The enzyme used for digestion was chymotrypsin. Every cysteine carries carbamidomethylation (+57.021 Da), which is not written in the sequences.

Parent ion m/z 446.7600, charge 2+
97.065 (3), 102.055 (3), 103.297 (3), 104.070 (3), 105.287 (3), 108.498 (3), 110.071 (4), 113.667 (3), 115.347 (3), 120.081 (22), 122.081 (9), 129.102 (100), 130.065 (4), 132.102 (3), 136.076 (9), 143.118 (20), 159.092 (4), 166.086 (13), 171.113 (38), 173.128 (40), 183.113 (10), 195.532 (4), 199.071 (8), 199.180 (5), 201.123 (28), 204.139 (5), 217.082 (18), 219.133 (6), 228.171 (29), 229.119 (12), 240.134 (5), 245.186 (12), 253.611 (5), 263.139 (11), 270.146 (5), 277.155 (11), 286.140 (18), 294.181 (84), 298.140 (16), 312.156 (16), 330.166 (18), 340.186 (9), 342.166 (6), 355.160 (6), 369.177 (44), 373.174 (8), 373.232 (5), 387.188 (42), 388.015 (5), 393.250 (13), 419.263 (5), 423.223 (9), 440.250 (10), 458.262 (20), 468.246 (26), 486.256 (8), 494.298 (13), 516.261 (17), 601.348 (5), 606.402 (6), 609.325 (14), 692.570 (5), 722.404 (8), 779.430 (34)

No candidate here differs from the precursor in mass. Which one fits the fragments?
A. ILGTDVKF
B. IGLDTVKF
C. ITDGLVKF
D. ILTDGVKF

Answer: B
Matched b and y ions per candidate: 5 for A, 8 for B, 6 for C and 4 for D.

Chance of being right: 99%
Marked peaks: Imm-F 120.08, a2 143.12, y1 166.09, b2 171.11, y2-NH3 277.16, internal-GLD 286.14, y2 294.18, internal-LDT-H2O 312.16, internal-LDT 330.17, internal-GLDT 387.19, y3 393.25, y4 494.30, y5 609.33, y6 722.40, y7 779.43